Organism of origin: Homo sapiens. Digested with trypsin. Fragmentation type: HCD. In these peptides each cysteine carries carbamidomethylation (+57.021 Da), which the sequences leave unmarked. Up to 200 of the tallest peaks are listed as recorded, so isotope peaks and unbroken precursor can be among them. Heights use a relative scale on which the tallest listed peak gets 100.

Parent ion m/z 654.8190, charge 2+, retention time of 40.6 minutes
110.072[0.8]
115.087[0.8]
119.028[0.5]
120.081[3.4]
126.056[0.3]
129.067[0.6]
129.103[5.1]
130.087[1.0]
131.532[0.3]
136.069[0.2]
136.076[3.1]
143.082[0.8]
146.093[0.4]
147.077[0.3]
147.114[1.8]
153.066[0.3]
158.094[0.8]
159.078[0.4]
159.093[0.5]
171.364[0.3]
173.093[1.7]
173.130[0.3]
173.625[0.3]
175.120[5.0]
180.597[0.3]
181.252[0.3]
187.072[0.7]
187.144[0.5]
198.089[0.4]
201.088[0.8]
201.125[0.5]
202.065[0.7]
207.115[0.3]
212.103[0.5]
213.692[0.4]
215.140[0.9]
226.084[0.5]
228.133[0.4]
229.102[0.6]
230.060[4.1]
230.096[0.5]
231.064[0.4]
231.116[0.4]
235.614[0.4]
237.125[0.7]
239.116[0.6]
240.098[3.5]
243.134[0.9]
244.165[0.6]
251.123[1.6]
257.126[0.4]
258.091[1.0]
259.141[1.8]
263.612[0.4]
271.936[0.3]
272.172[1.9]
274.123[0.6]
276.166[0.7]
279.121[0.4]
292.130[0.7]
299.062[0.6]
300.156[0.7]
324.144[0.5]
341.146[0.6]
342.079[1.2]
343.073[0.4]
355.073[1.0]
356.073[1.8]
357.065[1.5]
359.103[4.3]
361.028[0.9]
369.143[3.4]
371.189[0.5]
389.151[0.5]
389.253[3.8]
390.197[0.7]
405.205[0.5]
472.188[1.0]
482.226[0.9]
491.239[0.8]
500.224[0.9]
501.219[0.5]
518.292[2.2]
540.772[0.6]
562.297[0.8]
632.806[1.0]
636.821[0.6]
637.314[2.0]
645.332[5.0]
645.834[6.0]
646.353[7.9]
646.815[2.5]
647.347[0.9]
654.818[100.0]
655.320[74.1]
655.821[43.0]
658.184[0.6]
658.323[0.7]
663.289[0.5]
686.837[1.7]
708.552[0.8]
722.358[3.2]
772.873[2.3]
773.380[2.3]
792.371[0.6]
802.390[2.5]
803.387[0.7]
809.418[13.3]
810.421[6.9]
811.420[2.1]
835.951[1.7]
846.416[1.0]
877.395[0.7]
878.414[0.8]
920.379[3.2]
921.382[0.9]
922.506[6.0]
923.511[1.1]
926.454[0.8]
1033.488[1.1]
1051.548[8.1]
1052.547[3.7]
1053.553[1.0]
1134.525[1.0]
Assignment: QQEIYQELTR picked at isotope +1
Chance of being right: 0.75
Alternatives: QQ(deam)EIYQELTR [0.10]; something else [0.15]
Protein's organism: Homo sapiens; Neutral mass: 1307.623 Da (M+1 peak)
Annotation (top candidate): 136.08 imm(Y); 158.09 y1-NH3; 175.12 y1; 187.14 internal LT-CO; 215.14 internal LT; 239.12 b2-H2O; 240.10 b2-NH3; 243.13 internal EI; 257.13 b2; 259.14 y2-NH3; 276.17 y2; 292.13 internal YQ; 369.14 b3-NH3; 389.25 y3; 482.23 b4-NH3; 518.29 y4; 645.33 prec-H2O^2+; 645.83 prec-H2O^2+ isotope; 646.35 y5; 809.42 y6; 810.42 y6 isotope; 811.42 y6 2nd isotope; 922.51 y7; 923.51 y7 isotope; 1051.55 y8; 1052.55 y8 isotope; 1053.55 y8 2nd isotope